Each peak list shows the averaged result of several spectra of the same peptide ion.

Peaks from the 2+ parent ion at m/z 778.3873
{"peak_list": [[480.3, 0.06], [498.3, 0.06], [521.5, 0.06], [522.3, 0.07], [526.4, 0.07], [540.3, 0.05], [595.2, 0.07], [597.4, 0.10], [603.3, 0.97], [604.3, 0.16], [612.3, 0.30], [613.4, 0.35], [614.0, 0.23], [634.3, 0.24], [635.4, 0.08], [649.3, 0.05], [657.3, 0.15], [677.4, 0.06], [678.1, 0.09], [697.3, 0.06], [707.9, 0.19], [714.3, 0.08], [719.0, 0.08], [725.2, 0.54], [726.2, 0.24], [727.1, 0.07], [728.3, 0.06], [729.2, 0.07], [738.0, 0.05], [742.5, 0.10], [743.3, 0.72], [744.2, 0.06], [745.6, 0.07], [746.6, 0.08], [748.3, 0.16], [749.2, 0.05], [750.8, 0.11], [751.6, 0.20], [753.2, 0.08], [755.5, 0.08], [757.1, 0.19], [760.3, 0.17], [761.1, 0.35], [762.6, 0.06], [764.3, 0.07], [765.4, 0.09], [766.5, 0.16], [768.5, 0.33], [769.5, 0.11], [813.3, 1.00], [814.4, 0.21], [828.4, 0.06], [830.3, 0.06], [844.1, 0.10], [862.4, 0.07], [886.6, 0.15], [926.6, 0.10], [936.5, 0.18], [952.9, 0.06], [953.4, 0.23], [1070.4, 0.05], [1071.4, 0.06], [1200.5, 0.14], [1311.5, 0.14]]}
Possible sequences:
* ELINC(cam)IPIPDDEK - 99%
Theoretical neutral mass: 1554.7600 Da
Source protein: Vacuolar protein sorting-associated protein 9b (vps902, O94388)
Position in protein: 156-168
Species: Schizosaccharomyces pombe
Ion assignments:
603.3	y5+
813.3	y7+
1200.5	y10+
657.3	y11++
714.3	y12++
743.3	b6+
953.4	b8+
612.3	b5-H2O+
936.5	b8-NH3+
604.3	y5+ isotope
744.2	b6+ isotope
814.4	y7+ isotope

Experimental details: The sample is from Schizosaccharomyces pombe. Method used for fragmentation: CID. Fragment tolerance: 0.5 m/z.